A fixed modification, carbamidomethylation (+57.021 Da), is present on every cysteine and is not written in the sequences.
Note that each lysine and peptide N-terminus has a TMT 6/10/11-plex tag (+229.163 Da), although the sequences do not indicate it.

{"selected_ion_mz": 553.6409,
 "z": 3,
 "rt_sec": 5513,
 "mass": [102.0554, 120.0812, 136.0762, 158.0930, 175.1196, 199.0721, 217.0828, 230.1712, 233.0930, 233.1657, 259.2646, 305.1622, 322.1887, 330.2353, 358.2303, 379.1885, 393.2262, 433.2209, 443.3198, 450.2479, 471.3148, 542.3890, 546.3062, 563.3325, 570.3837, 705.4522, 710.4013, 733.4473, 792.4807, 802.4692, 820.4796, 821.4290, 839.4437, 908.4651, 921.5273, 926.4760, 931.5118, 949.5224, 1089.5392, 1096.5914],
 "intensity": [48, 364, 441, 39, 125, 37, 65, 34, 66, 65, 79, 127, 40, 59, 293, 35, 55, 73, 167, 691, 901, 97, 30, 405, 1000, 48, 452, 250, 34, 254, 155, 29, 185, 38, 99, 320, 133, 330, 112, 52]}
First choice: GAIVYSEFIGAFR
Estimated probability: 0.99
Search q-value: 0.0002
Source protein: Uncharacterized acyl--CoA ligase YtcI (ytcI, C0SPB0)
Peak identities: Imm-E = 102.0554, Imm-F = 120.0812, Imm-Y = 136.0762, y1-17 = 158.0930, y1 = 175.1196, int. SE-18 = 199.0721, int. SE = 217.0828, whole tag = 230.1712, y2-17 = 305.1622, y2 = 322.1887, a2 = 330.2353, b2 = 358.2303, y3 = 393.2262, y4-17 = 433.2209, a3 = 443.3198, y4 = 450.2479, b3 = 471.3148, a4 = 542.3890, y5-17 = 546.3062, y5 = 563.3325, b4 = 570.3837, a5 = 705.4522, y6 = 710.4013, b5 = 733.4473, a6 = 792.4807, b6-18 = 802.4692, b6 = 820.4796, y7-18 = 821.4290, y7 = 839.4437, y8-18 = 908.4651, a7 = 921.5273, y8 = 926.4760, b7-18 = 931.5118, b7 = 949.5224, y9 = 1089.5392, b8 = 1096.5914

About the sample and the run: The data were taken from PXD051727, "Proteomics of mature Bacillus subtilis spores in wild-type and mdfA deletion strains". The biological source of the sample is Bacillus subtilis PY79. Conditions of this sample: strain: PY79; material: mature spores; extract: high pH reversed-phase peptide fraction; fraction: 7. The digestion used trypsin. Acquired on Orbitrap Fusion.